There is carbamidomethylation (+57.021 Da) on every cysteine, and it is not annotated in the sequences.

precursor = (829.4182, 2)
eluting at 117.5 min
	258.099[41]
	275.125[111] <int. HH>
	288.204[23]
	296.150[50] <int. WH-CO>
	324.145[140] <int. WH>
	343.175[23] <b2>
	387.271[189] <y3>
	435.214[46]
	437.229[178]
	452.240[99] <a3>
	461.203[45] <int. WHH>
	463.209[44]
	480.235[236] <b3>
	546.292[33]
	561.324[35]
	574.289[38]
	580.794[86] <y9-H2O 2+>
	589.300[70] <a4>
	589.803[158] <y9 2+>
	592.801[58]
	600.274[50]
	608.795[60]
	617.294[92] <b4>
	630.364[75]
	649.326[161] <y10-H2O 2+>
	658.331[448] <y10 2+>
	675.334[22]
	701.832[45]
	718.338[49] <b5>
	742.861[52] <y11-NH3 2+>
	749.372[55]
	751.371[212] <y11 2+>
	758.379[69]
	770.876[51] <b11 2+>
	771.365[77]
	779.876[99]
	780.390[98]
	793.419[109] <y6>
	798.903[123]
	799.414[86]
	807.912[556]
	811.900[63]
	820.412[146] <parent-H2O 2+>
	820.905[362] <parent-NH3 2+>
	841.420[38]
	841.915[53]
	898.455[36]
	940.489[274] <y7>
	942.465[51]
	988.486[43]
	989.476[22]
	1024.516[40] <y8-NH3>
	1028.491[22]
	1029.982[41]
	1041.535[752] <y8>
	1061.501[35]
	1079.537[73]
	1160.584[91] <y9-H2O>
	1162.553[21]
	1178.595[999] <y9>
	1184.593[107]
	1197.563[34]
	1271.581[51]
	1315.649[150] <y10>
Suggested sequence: [+43.0058]-IWHHTFYNELRV
Assignment confidence: 99%
Modifications: carbamylation on the N-terminus; Elemental formula: C78H108N22O19; Calculated monoisotopic mass: 1656.8161 Da; Error: +3.5 ppm; Matched intensity: 67%; Neutral mass: 1656.822 Da

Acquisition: Organism(s): Homo sapiens. Sample conditions: run type: fraction series; material: cell lysate tryptic digest; method: 2D SCX-RP UHPLC-MS/MS, long gradients; fraction: SCX 500 mM salt step. Precursor fragmentation: HCD.